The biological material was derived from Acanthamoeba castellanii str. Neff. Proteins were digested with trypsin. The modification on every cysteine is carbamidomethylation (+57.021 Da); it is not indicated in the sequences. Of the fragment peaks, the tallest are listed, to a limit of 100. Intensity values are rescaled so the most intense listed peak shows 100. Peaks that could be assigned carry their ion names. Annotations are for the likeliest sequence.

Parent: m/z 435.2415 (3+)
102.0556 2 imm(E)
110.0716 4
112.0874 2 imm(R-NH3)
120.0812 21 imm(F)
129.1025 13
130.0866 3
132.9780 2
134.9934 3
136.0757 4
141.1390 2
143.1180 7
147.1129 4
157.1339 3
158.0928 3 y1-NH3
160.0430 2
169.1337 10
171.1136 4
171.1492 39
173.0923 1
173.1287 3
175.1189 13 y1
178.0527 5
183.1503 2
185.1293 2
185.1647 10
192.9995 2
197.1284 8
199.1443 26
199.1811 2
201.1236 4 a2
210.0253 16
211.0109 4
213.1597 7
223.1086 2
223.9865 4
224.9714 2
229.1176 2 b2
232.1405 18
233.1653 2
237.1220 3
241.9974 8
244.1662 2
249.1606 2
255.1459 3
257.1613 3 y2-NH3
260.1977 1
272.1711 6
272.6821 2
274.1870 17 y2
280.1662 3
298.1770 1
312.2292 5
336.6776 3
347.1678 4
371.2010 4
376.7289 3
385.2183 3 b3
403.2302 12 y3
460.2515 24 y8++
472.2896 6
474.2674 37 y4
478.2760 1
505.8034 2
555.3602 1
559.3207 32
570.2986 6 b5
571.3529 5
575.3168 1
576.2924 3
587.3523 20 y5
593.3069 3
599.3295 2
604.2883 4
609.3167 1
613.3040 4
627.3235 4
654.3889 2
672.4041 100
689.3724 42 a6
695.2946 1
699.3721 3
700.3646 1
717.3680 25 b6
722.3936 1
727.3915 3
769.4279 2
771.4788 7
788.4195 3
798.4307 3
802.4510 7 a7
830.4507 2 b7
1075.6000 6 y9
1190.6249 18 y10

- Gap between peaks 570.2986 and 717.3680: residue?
  The difference is 147.0694, which corresponds to phenylalanine (F), residue mass 147.0684.

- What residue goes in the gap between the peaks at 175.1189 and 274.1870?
  A gap of 99.0681 fits valine (V), residue mass 99.0684.

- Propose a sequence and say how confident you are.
  LDRQGFLAEVR
P(correct): 99%

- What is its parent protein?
  WH2 motif domain containing protein (ACA1_127630, L8GE17), residues 317 to 327.

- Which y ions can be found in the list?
  y1, y2, y3, y4, y5, y8, y9 and y10.

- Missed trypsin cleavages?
  Count: 1. Location: after R3.

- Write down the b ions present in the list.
  b2, b3, b5, b6 and b7.